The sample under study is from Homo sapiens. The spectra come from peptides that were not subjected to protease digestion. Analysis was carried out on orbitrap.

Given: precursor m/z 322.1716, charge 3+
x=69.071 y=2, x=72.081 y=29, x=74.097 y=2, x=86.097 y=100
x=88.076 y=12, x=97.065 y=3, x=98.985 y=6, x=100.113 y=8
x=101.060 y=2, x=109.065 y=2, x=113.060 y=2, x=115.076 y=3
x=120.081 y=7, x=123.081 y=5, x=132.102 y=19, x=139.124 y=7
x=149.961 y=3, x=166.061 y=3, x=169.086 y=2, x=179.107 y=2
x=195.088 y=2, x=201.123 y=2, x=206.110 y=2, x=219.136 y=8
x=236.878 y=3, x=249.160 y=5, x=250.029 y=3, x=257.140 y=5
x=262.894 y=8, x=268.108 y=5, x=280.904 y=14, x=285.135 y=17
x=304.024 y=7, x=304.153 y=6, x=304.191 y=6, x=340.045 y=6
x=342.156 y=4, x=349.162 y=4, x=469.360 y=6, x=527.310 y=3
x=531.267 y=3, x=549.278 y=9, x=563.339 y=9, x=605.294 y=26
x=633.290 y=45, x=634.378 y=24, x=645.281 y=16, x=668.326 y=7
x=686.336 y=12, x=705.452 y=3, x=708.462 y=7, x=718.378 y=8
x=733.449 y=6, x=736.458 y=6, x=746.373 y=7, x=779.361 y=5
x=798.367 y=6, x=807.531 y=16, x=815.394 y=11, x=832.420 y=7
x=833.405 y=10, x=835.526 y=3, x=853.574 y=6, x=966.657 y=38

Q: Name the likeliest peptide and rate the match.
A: FHGPGHISL (confidence 0.99)

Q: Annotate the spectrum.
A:
L/I immonium	86.097
b6	633.290
a6	605.294
y1	132.102
b2	285.135
b8-18	815.394
b8	833.405
a7	718.378
y2	219.136
F immonium	120.081
b7	746.373
a2	257.140
int. HGPG	349.162
b3	342.156
y2-18	201.123

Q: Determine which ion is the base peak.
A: The annotation at m/z 86.097 is L/I immonium, which stands for the immonium ion of leucine or isoleucine.

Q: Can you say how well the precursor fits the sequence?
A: Calculated m/z: 322.1715; error: +0.3 ppm.